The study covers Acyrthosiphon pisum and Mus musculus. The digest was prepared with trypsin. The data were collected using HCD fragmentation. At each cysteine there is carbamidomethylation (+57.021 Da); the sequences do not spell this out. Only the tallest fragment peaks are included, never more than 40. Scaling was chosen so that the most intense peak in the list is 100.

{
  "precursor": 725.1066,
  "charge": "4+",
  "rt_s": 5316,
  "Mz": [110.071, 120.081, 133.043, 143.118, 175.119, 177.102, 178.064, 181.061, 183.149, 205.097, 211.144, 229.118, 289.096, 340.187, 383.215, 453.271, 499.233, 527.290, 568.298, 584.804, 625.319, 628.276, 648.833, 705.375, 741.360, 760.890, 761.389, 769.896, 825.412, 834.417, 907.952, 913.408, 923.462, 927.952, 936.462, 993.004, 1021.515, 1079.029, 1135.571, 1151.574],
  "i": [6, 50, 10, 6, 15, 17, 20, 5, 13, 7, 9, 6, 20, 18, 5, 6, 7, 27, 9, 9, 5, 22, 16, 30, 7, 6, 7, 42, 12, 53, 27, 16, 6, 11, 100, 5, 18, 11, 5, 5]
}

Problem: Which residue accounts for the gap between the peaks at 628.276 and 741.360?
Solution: Difference 113.084, in line with leucine or isoleucine (L/I) (residue mass 113.084).

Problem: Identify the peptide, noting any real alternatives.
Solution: CQPLELDGLGFEELQDLCRQLHAR (0.99)

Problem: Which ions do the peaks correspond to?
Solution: y1 at 175.119, y3 at 383.215, y8^2+ at 527.290, y9^2+ at 584.804, y10^2+ at 648.833, y11^2+ at 705.375, y12^2+ at 769.896, y13^2+ at 834.417, y14^2+ at 907.952, y15^2+ at 936.462, y16^2+ at 993.004, y17^2+ at 1021.515, y18^2+ at 1079.029, y19^2+ at 1135.571, b2 at 289.096, b4 at 499.233, b5 at 628.276, b6 at 741.360, b8 at 913.408, y7-NH3 at 923.462, y9-NH3 at 1151.574, y12-H2O^2+ at 760.890, y12-NH3^2+ at 761.389, y13-H2O^2+ at 825.412, y15-NH3^2+ at 927.952, a1 at 133.043, int GF-CO at 177.102, int PL-CO at 183.149, int GF at 205.097, int PL at 211.144, int LD at 229.118, int PLE at 340.187, int PLEL at 453.271, int PLELD at 568.298, int PLELDG at 625.319, H immonium at 110.071, F immonium at 120.081

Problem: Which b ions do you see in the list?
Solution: b2, b4, b5, b6 and b8.

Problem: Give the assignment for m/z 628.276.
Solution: You are looking at b5 at m/z 628.276, which corresponds to the first 5 residues (CQPLE), charge 1+.